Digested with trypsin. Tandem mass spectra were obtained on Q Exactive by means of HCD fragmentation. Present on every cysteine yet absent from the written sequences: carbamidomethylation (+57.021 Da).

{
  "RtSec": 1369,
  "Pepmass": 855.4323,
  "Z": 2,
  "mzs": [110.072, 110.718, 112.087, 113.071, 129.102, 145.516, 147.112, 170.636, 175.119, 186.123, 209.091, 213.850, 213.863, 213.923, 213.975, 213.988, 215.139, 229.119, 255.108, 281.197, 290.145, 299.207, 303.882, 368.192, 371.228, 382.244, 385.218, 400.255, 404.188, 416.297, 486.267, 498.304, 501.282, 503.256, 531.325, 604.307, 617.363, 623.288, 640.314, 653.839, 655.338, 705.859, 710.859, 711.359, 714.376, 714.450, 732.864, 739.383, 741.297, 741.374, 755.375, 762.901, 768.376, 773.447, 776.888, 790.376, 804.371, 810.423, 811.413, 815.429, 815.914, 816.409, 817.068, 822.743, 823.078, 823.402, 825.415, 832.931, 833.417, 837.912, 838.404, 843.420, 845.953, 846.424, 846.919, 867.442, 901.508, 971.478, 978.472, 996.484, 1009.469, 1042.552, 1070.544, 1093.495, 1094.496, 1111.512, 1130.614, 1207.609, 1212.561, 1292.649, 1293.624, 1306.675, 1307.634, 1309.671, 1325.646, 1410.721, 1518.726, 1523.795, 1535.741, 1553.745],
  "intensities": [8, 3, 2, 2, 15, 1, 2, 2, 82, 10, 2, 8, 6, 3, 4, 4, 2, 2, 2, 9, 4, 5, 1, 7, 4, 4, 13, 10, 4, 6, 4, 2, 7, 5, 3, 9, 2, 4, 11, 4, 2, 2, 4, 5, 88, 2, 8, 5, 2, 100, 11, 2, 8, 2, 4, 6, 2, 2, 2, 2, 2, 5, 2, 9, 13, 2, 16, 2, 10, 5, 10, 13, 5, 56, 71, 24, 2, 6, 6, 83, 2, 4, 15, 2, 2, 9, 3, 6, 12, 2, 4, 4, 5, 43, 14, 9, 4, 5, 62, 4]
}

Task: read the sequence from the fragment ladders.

The 2+ precursor at m/z 855.4323 corresponds to a neutral mass of 1708.850 Da.

The y series goes from the C-terminus, and its starting value is water plus a proton (19.018):
y1 175.119: +156.101 = R
y2 290.145: +115.026 = D
y3 404.188: +114.043 = N
y4 503.256: +99.068 = V
y5 640.314: +137.058 = H
y6 739.383: +99.069 = V
y7 810.423: +71.040 = A
y8 867.442: +57.019 = G
y9 996.484: +129.042 = E
y10 1111.512: +115.028 = D
y11 1212.561: +101.049 = T
y12 1325.646: +113.085 = L/I
Beyond the last y ion, up to the whole peptide (MH+): 384.21 = a stretch that the mass alone does not identify

Stepping through the b ions from the N-terminus, beginning from a proton (1.007):
b2 229.119: +228.112 = a gap that fits D + L/I, or E + V, or M + P (order open)
b3 385.218: +156.099 = R
b4 498.304: +113.086 = L/I
b6 714.376: +216.072 = a gap that fits D + T, or E + S (order open)
b7 843.420: +129.044 = E
b(n) 971.478: +128.058 = a gap that fits Q, or A + G (order open)
b(n) 1070.544: +99.066 = V
b(n) 1207.609: +137.065 = H
b(n) 1306.675: +99.066 = V
b(n) 1535.741: +229.066 = a gap that fits D + N (order open)
From the last b ion to the whole peptide (MH+, less water): 156.11 = R

Combined: <228.112>RLTDEGAVHVNDR. These steps give only the mass of each gap. L is written for L/I.

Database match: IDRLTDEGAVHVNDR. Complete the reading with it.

The gap of 228.112 is ID, calculated 228.111.
The whole peptide comes to 1708.849 Da, against 1708.850 measured.

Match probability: 99%
Peak labels: immonium H (110.07); immonium R-17 (112.09); y1 (175.12); int. LT (215.14); b2 (229.12); y2 (290.15); b3-17 (368.19); b3 (385.22); y3 (404.19); int. DRLT (486.27); b4 (498.30); y4 (503.26); b11(2+) (604.31); y5-17 (623.29); y5 (640.31); b12(2+) (653.84); b13(2+) (710.86); b13(2+) isotope (711.36); b6 (714.38); y13-17(2+) (732.86); y6 (739.38); y13(2+) (741.37); b14(2+) (768.38); y14-17(2+) (790.38); y7 (810.42); a7 (815.43); b7-18 (825.42); b7 (843.42); p-18(2+) (846.42); p-17(2+) (846.92); y8 (867.44); b9 (971.48); y9-18 (978.47); y9 (996.48); a10 (1042.55); b10 (1070.54); y10-18 (1093.50); y10-18 isotope (1094.50); y10 (1111.51); b11 (1207.61); y11 (1212.56); b12 (1306.68); y12-18 (1307.63); y12 (1325.65); b14-17 (1518.73); b14 (1535.74)